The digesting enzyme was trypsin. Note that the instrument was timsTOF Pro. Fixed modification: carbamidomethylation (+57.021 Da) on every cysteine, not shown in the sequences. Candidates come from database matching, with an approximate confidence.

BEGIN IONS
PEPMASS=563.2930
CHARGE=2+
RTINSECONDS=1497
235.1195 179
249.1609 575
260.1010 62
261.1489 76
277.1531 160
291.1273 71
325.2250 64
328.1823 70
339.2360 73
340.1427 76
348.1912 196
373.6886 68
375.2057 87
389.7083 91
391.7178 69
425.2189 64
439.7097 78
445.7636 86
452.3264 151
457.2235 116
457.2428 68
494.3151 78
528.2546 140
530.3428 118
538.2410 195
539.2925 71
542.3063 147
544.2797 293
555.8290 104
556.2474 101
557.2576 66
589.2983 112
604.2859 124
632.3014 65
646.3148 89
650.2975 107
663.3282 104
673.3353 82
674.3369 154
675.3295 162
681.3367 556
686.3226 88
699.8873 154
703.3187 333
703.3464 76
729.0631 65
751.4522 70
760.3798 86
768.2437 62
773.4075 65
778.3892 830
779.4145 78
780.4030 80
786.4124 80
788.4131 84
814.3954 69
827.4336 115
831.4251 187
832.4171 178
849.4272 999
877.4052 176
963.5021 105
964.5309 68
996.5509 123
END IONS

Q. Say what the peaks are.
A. 457.2428 is y(3), 544.2797 is y(4), 681.3367 is y(5), 778.3892 is y(6), 849.4272 is y(7), 425.2189 is y(7)²⁺, 277.1531 is b(2), 348.1912 is b(3), 663.3282 is y(5)-H2O, 760.3798 is y(6)-H2O, 831.4251 is y(7)-H2O, 814.3954 is b(7)-H2O, 249.1609 is a(2), 235.1195 is internal-PH

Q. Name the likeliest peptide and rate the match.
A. {"YIAPHSYFK": 0.99}

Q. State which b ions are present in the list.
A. b2 and b3.

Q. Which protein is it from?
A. NAD(+)--protein-arginine ADP-ribosyltransferase (OXD698_LOCUS27743, A0A819LR53, Adineta steineri), residues 104 to 112; number of other genes with the same peptide: 3.

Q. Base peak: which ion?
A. The peak at m/z 849.4272 is the ion y(7), which here means the last 7 residues (APHSYFK), charge 1+.